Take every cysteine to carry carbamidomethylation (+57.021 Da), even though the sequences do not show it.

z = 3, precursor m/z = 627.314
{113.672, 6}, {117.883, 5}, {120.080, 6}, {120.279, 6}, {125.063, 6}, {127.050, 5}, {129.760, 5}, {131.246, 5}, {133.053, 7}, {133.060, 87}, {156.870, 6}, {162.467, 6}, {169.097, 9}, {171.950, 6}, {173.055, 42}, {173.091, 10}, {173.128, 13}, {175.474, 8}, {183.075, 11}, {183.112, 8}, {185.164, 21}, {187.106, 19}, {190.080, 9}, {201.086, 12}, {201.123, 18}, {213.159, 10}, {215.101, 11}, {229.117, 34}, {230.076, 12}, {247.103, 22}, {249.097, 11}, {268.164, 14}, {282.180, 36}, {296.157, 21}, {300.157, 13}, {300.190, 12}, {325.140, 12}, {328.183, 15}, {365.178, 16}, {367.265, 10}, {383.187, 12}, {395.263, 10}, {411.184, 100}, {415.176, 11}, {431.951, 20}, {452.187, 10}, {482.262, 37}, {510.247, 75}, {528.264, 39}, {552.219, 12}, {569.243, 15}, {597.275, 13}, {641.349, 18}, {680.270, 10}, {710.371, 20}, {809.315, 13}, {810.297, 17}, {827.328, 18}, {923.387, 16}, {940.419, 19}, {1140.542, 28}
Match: EALDVIVSLLEEHGQGGN [confident, 99%]
Modified residues: none
Theoretical neutral mass: 1878.9323 Da
Cleavages seen: 10 of 17
Protein's organism: Homo sapiens
Measured neutral mass: 1878.920 Da
Order not fixed by the main ion series: E1-A2, L3-V5, S8-L9, H13-Q15
Assigned peaks: 411.184 = b4-H2O, 133.060 = y1, 510.247 = b5-H2O, 173.055 = y2-NH3, 528.264 = b5, 282.180 = int(IVS-H2O), 229.117 = int(LD), 1140.542 = y11, 247.103 = y3, 296.157 = b3-H2O, 185.164 = int(VI-CO), 187.106 = int(VS), 940.419 = y9, 641.349 = b6, 827.328 = y8, 201.123 = int(SL), 810.297 = y8-NH3, 923.387 = y9-NH3, 328.183 = int(LDV), 569.243 = y6, 300.157 = int(ALD), 809.315 = y8-H2O, 173.128 = int(SL-CO), 552.219 = y6-NH3, 201.086 = b2, 300.190 = int(IVS), 230.076 = y3-NH3, 183.075 = b2-H2O, 215.101 = int(DV), 173.091 = a2, 452.187 = int(EHGQ), 680.270 = y7-H2O, 213.159 = int(VI), 190.080 = y2, 169.097 = int(VS-H2O), 183.112 = int(SL-H2O)

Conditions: The sample was obtained from Homo sapiens. Ions fragmented via HCD.